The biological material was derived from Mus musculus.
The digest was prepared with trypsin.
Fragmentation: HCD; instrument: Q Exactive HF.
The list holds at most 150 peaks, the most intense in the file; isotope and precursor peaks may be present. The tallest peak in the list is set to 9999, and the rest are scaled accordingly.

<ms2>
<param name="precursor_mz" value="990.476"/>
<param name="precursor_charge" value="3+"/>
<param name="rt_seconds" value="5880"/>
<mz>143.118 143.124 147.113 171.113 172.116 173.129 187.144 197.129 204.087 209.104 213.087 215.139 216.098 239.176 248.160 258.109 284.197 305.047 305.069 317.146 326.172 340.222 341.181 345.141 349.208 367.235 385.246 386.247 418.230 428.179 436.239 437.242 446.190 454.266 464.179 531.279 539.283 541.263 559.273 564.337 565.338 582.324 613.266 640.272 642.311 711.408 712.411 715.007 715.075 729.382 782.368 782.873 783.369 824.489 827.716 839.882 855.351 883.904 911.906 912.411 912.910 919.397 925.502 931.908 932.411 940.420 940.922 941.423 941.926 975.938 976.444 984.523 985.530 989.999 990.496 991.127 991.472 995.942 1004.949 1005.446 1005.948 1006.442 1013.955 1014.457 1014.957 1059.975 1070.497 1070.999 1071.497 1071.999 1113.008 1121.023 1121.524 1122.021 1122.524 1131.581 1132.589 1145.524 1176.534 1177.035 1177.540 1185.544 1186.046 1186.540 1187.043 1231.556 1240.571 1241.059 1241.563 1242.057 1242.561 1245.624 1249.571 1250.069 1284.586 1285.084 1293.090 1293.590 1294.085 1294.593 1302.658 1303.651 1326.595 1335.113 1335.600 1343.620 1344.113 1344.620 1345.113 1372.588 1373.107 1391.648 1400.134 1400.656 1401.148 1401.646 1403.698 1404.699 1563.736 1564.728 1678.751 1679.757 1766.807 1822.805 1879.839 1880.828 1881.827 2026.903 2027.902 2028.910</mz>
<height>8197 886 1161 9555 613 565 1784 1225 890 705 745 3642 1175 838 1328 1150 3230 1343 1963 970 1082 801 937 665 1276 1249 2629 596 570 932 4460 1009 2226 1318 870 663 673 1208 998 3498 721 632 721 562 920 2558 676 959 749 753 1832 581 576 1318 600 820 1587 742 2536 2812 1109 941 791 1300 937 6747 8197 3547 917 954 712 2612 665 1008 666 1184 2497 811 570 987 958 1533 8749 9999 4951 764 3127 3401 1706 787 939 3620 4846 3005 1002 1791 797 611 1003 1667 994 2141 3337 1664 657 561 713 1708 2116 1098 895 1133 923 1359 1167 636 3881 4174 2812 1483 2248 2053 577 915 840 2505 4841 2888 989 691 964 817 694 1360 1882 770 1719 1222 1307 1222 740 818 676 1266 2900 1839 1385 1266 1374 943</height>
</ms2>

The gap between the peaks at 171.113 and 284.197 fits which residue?
The two peaks differ by 113.084; this matches leucine or isoleucine (L/I), residue mass 113.084.

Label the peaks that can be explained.
mz,ion
147.113,y1
248.160,y2
349.208,y3
436.239,y4
564.337,y5
711.408,y6
824.489,y7
984.523,y8
1131.581,y9
1245.624,y10
1302.658,y11
1403.698,y12
1563.736,y13
782.368,y13^2+
1678.751,y14
839.882,y14^2+
1822.805,y16
911.906,y16^2+
1879.839,y17
940.420,y17^2+
2026.903,y18
1013.955,y18^2+
1070.497,y19^2+
1121.023,y20^2+
1185.544,y21^2+
1249.571,y22^2+
1293.090,y23^2+
1343.620,y24^2+
171.113,b2
284.197,b3
385.246,b4
729.382,b7
418.230,y4-H2O
931.908,y17-NH3^2+
1004.949,y18-H2O^2+
1005.446,y18-NH3^2+
1176.534,y21-H2O^2+
1177.035,y21-NH3^2+
1240.571,y22-H2O^2+
1241.059,y22-NH3^2+
1284.586,y23-NH3^2+
1335.113,y24-NH3^2+
1391.648,y25-NH3^2+
367.235,b4-H2O
454.266,b5-H2O
582.324,b6-H2O
925.502,b9-H2O
143.118,a2
187.144,int. LT-CO
197.129,int. LT-H2O
215.139,int. LT
216.098,int. SQ
258.109,int. QE
317.146,int. TSQ
345.141,int. SQE
446.190,int. TSQE
172.116,b2 iso1
386.247,b4 iso1
437.242,y4 iso1
565.338,y5 iso1
712.411,y6 iso1
782.873,y13^2+ iso1
783.369,y13^2+ iso2
912.411,y16^2+ iso1
912.910,y16^2+ iso2
932.411,y17-NH3^2+ iso1
940.922,y17^2+ iso1
941.423,y17^2+ iso2
941.926,y17^2+ iso3
985.530,y8 iso1
1005.948,y18-NH3^2+ iso1
1006.442,y18-NH3^2+ iso2
1014.457,y18^2+ iso1
1014.957,y18^2+ iso2
1070.999,y19^2+ iso1
1071.497,y19^2+ iso2
1071.999,y19^2+ iso3
1121.524,y20^2+ iso1
1122.021,y20^2+ iso2
1122.524,y20^2+ iso3
1132.589,y9 iso1
1177.540,y21-NH3^2+ iso1
1186.046,y21^2+ iso1
1186.540,y21^2+ iso2
1187.043,y21^2+ iso3
1241.563,y22-NH3^2+ iso1
1242.057,y22-NH3^2+ iso2
1242.561,y22-NH3^2+ iso3
1250.069,y22^2+ iso1
1285.084,y23-NH3^2+ iso1
1293.590,y23^2+ iso1
1294.085,y23^2+ iso2
1294.593,y23^2+ iso3
1303.651,y11 iso1
1344.113,y24^2+ iso1
1344.620,y24^2+ iso2
1345.113,y24^2+ iso3
1404.699,y12 iso1
1564.728,y13 iso1
1679.757,y14 iso1
1880.828,y17 iso1
1881.827,y17 iso2
2027.902,y18 iso1
2028.910,y18 iso2

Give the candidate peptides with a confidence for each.
* AVLTSQETLFGGSDC[Carbamidomethyl]TGNFC[Carbamidomethyl]LFKSTTK, 0.99

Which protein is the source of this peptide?
Serotransferrin (Tf, Q921I1), residues 619 to 645.